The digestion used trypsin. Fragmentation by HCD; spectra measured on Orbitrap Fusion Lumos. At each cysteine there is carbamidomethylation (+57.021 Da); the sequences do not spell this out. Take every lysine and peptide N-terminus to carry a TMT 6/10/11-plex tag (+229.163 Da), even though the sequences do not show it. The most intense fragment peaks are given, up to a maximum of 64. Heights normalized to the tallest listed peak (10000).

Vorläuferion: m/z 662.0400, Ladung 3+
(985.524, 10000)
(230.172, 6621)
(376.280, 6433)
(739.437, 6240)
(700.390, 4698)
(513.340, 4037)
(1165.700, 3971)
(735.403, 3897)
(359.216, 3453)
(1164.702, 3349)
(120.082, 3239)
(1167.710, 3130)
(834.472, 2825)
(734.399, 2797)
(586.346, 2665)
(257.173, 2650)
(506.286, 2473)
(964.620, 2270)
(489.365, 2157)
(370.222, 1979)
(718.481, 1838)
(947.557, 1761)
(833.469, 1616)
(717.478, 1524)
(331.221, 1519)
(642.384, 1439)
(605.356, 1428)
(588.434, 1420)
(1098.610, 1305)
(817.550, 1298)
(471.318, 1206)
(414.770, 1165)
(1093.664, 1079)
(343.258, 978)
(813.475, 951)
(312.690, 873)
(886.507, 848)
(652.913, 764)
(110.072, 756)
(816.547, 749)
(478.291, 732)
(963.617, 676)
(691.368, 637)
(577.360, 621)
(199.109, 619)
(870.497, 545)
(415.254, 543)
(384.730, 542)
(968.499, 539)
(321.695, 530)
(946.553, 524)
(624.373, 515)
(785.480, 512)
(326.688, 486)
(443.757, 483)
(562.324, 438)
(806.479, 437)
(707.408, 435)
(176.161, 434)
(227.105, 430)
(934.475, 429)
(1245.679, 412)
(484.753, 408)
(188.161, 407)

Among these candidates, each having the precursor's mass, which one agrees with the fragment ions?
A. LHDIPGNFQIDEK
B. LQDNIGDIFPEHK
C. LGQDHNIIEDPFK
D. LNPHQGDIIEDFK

Answer: B
b and y ions matched in the spectrum: 2 for A, 18 for B, 2 for C and 2 for D.

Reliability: 0.99
Peak annotations: b7 at 985.52; tag ion at 230.17; y1 at 376.28; y4 at 739.44; b4 at 700.39; y2 at 513.34; imm. F at 120.08; b3 at 586.35; y2^2 at 257.17; y4^2 at 370.22; y3 at 642.38; b8 at 1098.61; b2 at 471.32; b1 at 343.26; b5 at 813.48; y3-18^2 at 312.69; y5 at 886.51; imm. H at 110.07; PE-28 internal at 199.11; b6 at 870.50; b7-17 at 968.50; y3^2 at 321.70; y3-18 at 624.37; a5 at 785.48; y5^2 at 443.76; PE internal at 227.11; b9 at 1245.68
Looks chimeric with: EFVEVLK, 2+, precursor 661.42. Ions: y2 at 489.37; b2 at 506.29; y3 at 588.43; b3 at 605.36; y4 at 717.48; b4 at 734.40; y5 at 816.55; b5 at 833.47; b6 at 946.55; y6 at 963.62